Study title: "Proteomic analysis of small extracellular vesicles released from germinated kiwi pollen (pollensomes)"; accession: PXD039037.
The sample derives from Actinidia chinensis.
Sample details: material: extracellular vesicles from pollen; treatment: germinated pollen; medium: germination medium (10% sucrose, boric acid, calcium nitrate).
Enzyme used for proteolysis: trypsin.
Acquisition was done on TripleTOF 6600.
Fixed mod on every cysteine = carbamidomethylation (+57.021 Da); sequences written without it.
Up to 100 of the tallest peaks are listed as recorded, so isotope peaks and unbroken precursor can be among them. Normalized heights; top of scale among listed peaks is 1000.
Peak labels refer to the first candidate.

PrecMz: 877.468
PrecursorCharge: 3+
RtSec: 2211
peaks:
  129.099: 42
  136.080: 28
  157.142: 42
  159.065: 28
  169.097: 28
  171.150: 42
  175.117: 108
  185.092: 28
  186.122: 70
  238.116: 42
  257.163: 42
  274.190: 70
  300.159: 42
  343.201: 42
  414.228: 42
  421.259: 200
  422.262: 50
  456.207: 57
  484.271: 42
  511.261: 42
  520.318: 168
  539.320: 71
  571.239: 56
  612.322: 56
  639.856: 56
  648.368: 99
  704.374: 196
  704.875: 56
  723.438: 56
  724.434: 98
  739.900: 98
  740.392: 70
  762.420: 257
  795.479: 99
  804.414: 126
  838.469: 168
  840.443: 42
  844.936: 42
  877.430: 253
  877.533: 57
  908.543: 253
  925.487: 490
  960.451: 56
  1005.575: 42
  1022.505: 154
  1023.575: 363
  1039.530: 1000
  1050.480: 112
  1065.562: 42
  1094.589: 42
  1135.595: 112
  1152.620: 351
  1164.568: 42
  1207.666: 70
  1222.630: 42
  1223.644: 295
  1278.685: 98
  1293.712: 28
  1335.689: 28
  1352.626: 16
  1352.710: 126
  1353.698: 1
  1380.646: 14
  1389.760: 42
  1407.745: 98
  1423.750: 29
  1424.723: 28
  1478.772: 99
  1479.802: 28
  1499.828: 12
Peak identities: 175.117 is y1 +R, 274.190 is y2 +V, 421.259 is y3 +F, 520.318 is y4 +V, 762.420 is y6 +NQ, 925.487 is y7 +Y, 1039.530 is y8 +N, 1152.620 is y9 +L, 1223.644 is y10 +A, 612.322 is y10^2, 1352.710 is y11 +E, 1423.750 is y12 +A, 804.414 is y14^2 +PS, 186.122 is b2 +GK, 724.434 is b8, 795.479 is b9 +A, 908.543 is b10 +I, 1023.575 is b11 +D, 1207.666 is b13 +PS, 1278.685 is b14 +A, 639.856 is b14^2, 1407.745 is b15 +E, 704.374 is b15^2, 1478.772 is b16 +A, 739.900 is b16^2, 257.163 is y2-NH3, 1022.505 is y8-NH3, 1135.595 is y9-NH3, 1335.689 is y11-NH3, 169.097 is b2-NH3, 1005.575 is b11-H2O, 1389.760 is b15-H2O, 844.936 is b18-NH3^2, 185.092 is internal-PS, 456.207 is internal-PSAEA, 539.320 is internal-PVGTLA, 422.262 is y3 isotope, 704.875 is b15^2 isotope
Sequence: GKPVGTLAAIDPSAEALNYNQVFVR (0.99)
Modified residues: none
Formula: C118H188N32O36
Calculated monoisotopic mass: 2629.3864 Da
Intensity explained: 77%
Bonds covered: 16 of 24
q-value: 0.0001
Order not fixed by the main ion series: G1-K2, P3-A8, P12-S13, N20-Q21